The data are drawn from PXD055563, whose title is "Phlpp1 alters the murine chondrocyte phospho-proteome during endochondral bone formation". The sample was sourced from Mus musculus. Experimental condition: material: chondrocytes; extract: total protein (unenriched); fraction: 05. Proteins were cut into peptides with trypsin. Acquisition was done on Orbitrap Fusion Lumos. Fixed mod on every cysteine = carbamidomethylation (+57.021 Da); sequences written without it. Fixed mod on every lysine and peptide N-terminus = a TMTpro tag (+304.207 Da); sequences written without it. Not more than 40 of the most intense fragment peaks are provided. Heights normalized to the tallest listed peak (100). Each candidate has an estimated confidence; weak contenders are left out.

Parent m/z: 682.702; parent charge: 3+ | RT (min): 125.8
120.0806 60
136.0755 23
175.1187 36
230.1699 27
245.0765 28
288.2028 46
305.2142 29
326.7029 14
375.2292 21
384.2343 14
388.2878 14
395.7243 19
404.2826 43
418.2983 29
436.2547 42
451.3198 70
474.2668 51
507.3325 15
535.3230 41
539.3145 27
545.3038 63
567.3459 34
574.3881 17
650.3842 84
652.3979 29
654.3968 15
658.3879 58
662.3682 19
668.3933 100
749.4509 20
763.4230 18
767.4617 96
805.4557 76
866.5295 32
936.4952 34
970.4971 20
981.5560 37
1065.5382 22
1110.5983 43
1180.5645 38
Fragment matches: 175.1187 [y1 +R]; 288.2028 [y2 +I]; 474.2668 [y4 +GE]; 545.3038 [y5 +A]; 658.3879 [y6 +L]; 805.4557 [y7 +F]; 936.4952 [y8 +M]; 1065.5382 [y9 +E]; 1180.5645 [y10 +D]; 404.2826 [b1 +V]; 567.3459 [b2 +Y]; 668.3933 [b3 +T]; 767.4617 [b4 +V]; 866.5295 [b5 +V]; 981.5560 [b6 +D]; 1110.5983 [b7 +E]; 650.3842 [b3-H2O]; 749.4509 [b4-H2O]; 245.0765 [DE internal]; 120.0806 [F immonium]; 136.0755 [Y immonium]; 305.2142 [cleaved tag]
Candidate: VYTVVDEMFLAGEIR (confident)
Modifications: only the fixed ones
Matched intensity: 70%
Backbone bonds with an ion: 13 of 14
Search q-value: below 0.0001
Protein: AP-2 complex subunit sigma (Ap2s1, P62743)
Observed mass: 2045.084 Da
Order taken from the database: G12-E13